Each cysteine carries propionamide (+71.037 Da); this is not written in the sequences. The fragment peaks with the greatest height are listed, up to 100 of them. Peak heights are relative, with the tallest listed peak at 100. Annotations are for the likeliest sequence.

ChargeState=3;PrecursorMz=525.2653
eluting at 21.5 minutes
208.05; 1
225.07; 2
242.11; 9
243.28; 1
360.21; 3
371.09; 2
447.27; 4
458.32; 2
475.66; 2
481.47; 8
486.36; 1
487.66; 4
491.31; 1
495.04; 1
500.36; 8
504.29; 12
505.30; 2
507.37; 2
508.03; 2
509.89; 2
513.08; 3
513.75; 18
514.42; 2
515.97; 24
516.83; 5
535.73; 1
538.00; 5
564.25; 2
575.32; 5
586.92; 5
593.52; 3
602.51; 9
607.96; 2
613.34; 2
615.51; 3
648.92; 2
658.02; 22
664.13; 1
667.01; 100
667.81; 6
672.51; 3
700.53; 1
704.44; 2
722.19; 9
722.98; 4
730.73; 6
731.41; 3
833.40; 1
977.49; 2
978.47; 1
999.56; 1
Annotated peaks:
225.07 → b2-NH3
242.11 → b2
360.21 → y3
447.27 → y4
481.47 → y9 2+
504.29 → y5
505.30 → y5 13C
538.00 → y10 2+
575.32 → y6
602.51 → y11 2+
613.34 → b5
658.02 → y12-H2O 2+
667.01 → y12 2+
722.19 → y13-H2O 2+ or y13-NH3 2+
833.40 → y8
999.56 → b8
Proposed sequence: LQEELKEEAGSGQR - high, 99%
Modified residues: none | Theoretical neutral mass: 1572.7744 Da | Share of listed intensity explained: 60% | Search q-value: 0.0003 | Neutral mass: 1572.774 Da | Residues whose order the peaks leave open: L1-Q2, G12-R14

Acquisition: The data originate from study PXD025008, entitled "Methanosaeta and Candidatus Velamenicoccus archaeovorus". Recorded for this sample: run type: fraction series; organism: Methanosaeta and Candidatus Velamenicoccus archaeovorus (enrichment culture); material: cells; medium: methanogenic medium with limonene as carbon source; fraction: gel slice 02. Protease used: trypsin. Note that the data were acquired on LTQ Orbitrap Velos with CID fragmentation. MS2 resolution: low (0.5 m/z tolerance).